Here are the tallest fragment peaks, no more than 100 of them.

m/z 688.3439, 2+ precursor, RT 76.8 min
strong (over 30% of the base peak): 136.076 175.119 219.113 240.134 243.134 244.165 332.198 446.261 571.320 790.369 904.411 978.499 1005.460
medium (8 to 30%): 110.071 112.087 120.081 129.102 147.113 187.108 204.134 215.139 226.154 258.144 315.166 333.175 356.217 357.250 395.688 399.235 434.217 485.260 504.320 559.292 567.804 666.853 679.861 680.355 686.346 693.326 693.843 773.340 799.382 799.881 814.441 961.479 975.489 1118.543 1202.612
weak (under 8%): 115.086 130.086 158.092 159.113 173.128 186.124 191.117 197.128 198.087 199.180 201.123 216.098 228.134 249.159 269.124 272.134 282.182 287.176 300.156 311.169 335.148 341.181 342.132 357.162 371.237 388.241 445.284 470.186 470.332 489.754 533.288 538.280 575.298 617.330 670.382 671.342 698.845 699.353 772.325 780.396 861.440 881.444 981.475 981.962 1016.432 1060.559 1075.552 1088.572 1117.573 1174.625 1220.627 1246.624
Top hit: GSIITNPC(+57.02)VVC(+57.02)R
Conf.: 99%
Alternative assignments: nothing close
Mods: carbamidomethylation on C8 and carbamidomethylation on C11; Monoisotopic mass: 1374.6748 Da; Precursor error: -1.1 ppm; Explained intensity: 26%; Protein match: DnaJ homolog subfamily A member 3, mitochondrial (Dnaja3, Q99M87); Protein positions: 282-293; Protein's organism: Mus musculus; Order taken from the database: G1-I3, P7-C8
Assigned peaks: 112.09: immonium R-NH3 | 158.09: y1-NH3 | 175.12: y1 | 240.13: b3-H2O | 258.14: b3 | 335.15: y2 | 395.69: y6++ | 434.22: y3 | 533.29: y4 | 773.34: y6-NH3 | 790.37: y6 | 904.41: y7 | 1005.46: y8 | 1118.54: y9

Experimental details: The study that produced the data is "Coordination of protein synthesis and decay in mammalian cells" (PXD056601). Taxonomy: Mus musculus. Proteins were cut into peptides with trypsin. MS/MS on Orbitrap Exploris 480, fragmentation by HCD.